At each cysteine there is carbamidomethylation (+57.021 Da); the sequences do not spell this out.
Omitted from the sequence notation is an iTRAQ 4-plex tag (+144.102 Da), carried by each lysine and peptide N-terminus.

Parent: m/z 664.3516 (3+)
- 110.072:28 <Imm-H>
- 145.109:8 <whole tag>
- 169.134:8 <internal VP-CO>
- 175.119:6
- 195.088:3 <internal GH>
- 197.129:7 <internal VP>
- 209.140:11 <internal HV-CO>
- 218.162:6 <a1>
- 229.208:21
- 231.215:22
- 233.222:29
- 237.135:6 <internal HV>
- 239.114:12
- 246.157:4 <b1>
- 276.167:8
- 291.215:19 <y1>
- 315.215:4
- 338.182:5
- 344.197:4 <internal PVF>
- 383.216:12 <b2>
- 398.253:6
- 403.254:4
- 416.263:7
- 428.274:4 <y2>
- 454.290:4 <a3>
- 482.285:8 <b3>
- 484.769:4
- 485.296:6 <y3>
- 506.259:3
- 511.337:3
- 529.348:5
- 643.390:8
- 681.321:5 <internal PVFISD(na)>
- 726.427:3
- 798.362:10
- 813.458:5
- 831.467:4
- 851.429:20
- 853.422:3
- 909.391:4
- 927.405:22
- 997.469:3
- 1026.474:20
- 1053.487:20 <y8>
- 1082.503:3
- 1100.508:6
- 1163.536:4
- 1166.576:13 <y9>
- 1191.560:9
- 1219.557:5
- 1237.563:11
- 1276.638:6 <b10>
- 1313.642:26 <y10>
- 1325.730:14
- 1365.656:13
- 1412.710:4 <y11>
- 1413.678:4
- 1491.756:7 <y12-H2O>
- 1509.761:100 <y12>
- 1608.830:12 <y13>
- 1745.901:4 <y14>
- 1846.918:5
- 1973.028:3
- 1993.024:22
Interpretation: THVPVFISDNMVGHK, carrying a sodium ion in place of a proton (+21.982 Da) at an undetermined site
Probability: 90%
Measured neutral mass: 1990.033 Da

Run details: Sample species: Neisseria gonorrhoeae. The peptides result from digestion with trypsin. What were the spectra measured on? Q Exactive.